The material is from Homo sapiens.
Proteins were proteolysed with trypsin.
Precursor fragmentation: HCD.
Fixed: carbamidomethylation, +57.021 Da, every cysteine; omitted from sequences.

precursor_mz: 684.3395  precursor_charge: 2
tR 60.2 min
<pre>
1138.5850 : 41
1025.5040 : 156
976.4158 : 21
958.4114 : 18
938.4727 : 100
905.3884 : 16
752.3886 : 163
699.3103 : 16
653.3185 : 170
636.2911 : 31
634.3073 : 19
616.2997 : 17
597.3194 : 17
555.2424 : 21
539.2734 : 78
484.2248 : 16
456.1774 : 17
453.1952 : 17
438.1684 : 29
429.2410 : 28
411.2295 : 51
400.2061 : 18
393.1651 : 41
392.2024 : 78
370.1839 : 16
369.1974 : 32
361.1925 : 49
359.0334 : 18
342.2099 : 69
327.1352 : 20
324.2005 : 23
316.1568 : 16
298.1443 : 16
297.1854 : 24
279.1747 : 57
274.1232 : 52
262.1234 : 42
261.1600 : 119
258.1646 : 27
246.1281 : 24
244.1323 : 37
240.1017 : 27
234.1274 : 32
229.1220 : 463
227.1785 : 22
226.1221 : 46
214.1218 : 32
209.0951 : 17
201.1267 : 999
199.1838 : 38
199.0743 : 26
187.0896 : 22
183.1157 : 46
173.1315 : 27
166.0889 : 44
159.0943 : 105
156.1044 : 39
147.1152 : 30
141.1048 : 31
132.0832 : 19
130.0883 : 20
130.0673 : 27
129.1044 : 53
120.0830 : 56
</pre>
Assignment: DILSWVNFMNK at M+1
Assignment confidence: 90%
PTMs: none; Monoisotopic mass: 1365.6751 Da; Bond coverage: 9 of 10; Organism: Homo sapiens; Order not fixed by the main ion series: D1-I2
Assigned peaks: F immonium 120.0830, y1-H2O 129.1044, y1-NH3 130.0883, y1 147.1152, W immonium 159.0943, int IL-CO 199.1838, a2 201.1267, int VN 214.1218, int IL 227.1785, b2 229.1220, int NF-CO 234.1274, y2-NH3 244.1323, int SW-CO 246.1281, y2 261.1600, int NF 262.1234, int SW 274.1232, b3-H2O 324.2005, b3 342.2099, int VNF 361.1925, y3 392.2024, int NFM 393.1651, int WVN 400.2061, b4-H2O 411.2295, b4 429.2410, y4 539.2734, y5-NH3 636.2911, y5 653.3185, y6 752.3886, y7 938.4727, y8 1025.5040, y9 1138.5850